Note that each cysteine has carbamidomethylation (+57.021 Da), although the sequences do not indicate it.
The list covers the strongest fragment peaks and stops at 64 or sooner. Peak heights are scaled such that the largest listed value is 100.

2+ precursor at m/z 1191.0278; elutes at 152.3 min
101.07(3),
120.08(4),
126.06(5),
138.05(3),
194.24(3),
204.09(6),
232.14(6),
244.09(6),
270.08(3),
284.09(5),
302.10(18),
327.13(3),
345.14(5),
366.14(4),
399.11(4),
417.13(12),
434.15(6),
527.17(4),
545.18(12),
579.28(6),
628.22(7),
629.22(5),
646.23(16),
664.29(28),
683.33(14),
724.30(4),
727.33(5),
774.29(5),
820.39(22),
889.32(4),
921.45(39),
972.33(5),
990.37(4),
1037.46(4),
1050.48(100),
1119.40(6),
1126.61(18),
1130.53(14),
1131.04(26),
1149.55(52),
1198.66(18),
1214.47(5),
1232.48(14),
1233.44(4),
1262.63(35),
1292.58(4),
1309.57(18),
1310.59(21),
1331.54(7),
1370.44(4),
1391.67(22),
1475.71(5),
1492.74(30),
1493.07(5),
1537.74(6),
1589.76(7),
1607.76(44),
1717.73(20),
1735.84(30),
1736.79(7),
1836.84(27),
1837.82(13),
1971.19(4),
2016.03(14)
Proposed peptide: DGEDQTQDTELVETRPAGDGTF
Posterior probability: 0.99
Next best: none close
Modifications: none | Molecular formula: C97H149N27O43 | Explained intensity: 71% | Precursor neutral mass: 2380.041 Da
What each peak is: 101.07 = immonium Q, 120.08 = immonium F, 244.09 = int(DQ), 284.09 = b3-18, 302.10 = b3, 327.13 = int(DQT-18), 345.14 = int(DQT), 399.11 = b4-18, 417.13 = b4, 527.17 = b5-18, 545.18 = b5, 628.22 = b6-18, 629.22 = b6-17, 646.23 = b6, 664.29 = y7, 774.29 = b7, 820.39 = y8, 889.32 = b8, 921.45 = y9, 990.37 = b9, 1050.48 = y10, 1119.40 = b10, 1149.55 = y11, 1214.47 = b11-18, 1232.48 = b11, 1262.63 = y12, 1331.54 = b12, 1391.67 = y13, 1475.71 = y14-17, 1492.74 = y14, 1589.76 = y15-18, 1607.76 = y15, 1717.73 = b15, 1735.84 = y16, 1836.84 = y17

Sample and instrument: The specimen is from Homo sapiens. Conditions of this sample: fraction: 04. Fragmentation method: HCD.